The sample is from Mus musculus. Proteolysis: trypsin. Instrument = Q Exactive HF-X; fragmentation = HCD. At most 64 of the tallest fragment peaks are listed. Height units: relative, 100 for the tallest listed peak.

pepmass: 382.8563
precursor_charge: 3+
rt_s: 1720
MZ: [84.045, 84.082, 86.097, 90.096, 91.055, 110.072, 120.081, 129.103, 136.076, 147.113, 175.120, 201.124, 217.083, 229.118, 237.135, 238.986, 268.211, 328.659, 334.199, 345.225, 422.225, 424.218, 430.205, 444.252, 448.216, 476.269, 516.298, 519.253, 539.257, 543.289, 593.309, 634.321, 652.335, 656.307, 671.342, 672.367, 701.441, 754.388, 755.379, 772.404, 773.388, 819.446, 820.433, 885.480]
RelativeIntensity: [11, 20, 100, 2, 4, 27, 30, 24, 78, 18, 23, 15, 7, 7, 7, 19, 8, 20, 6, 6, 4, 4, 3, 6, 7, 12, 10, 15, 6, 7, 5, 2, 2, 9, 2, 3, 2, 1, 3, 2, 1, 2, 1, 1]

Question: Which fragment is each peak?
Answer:
y1+: 175.12
y4+: 448.22
y5+: 519.25
y6+: 656.31
y6++: 328.66
y7+: 755.38
y4-H2O+: 430.21
int DI-CO: 201.12
int DI: 229.12
int VH: 237.14
imm(E-H2O): 84.05
imm(L/I): 86.10
imm(H): 110.07
imm(Y): 136.08

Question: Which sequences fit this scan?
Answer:
1. YDIVHASGER | 99%

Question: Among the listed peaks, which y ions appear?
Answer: y1, y4, y5, y6 and y7.